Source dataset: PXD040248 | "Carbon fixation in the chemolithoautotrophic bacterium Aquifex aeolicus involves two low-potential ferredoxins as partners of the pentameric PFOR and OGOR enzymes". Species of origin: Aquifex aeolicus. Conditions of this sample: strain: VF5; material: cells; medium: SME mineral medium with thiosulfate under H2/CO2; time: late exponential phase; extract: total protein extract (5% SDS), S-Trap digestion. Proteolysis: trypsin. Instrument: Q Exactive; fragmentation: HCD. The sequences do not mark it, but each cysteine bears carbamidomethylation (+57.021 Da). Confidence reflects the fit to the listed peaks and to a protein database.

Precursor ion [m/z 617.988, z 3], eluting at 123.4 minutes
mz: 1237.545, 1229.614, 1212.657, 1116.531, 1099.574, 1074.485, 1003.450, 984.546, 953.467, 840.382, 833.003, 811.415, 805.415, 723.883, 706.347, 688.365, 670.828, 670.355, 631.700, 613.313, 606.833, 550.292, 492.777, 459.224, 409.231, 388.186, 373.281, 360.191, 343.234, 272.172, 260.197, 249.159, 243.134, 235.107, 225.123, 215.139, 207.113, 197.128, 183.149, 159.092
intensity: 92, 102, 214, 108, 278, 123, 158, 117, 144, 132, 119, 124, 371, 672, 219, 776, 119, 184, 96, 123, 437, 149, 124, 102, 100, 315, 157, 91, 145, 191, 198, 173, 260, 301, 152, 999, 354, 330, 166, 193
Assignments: 207.113 -> internal YA-CO | 215.139 -> a2 | 225.123 -> b2-H2O | 235.107 -> internal YA | 243.134 -> b2 | 260.197 -> y2 | 373.281 -> y3 | 388.186 -> b3-H2O | 459.224 -> b4-H2O | 492.777 -> y8++ | 550.292 -> y9++ | 606.833 -> y10++ | 688.365 -> y11++ | 723.883 -> y12++ | 805.415 -> y13++ | 984.546 -> y8 | 1099.574 -> y9 | 1212.657 -> y10
Peptide: ELYAYLDNERPDILK (prob. 0.99)
Modified residues: none
Chemical formula: C84H130N20O27
Explained intensity: 65%
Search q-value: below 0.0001
Protein match: ATP synthase subunit alpha (atpA, O66907)
Protein's organism: Aquifex aeolicus
Order not shown by the fragments: E1-L2, N8-D12, L14-K15